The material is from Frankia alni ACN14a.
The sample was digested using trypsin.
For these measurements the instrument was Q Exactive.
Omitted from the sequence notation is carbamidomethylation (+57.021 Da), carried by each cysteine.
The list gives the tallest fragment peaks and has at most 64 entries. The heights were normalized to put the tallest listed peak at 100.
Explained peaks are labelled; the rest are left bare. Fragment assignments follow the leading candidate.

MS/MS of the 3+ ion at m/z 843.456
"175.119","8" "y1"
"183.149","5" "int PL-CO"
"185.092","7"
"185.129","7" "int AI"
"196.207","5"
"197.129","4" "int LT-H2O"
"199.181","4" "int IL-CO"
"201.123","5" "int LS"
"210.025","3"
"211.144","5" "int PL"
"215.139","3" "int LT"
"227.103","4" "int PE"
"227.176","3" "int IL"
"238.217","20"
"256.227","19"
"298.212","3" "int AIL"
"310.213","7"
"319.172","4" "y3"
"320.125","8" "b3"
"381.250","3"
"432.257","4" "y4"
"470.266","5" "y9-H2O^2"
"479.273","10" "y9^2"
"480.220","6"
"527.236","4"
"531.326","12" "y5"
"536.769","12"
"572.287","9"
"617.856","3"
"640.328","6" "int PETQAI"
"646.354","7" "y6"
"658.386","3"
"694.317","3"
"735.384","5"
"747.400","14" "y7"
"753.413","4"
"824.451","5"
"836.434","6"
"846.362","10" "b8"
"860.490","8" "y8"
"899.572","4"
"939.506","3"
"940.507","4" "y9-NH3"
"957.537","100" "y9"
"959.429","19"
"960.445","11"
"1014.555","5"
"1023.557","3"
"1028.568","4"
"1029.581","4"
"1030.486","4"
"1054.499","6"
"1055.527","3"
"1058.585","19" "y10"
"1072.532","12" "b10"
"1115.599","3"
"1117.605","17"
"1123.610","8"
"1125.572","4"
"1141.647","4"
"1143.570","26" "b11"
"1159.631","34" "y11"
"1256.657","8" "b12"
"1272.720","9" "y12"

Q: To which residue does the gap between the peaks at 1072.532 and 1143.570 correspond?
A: Here the gap is 71.038, a match for alanine (A) with its residue mass of 71.037.

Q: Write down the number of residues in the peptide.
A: The peptide is 24 residues long.

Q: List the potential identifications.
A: {"FGDPETQAILALLTTPLTDVLSGR": 0.99}

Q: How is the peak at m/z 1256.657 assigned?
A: mz=1256.657; ion=b12; description=the first 12 residues (FGDPETQAILAL), charge 1+

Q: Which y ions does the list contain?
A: y1, y3, y4, y5, y6, y7, y8, y9, y10, y11 and y12.

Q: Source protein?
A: Phosphoribosylamine--glycine ligase (purD, Q0RBA0), residues 284 to 307.

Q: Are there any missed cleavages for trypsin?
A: Zero.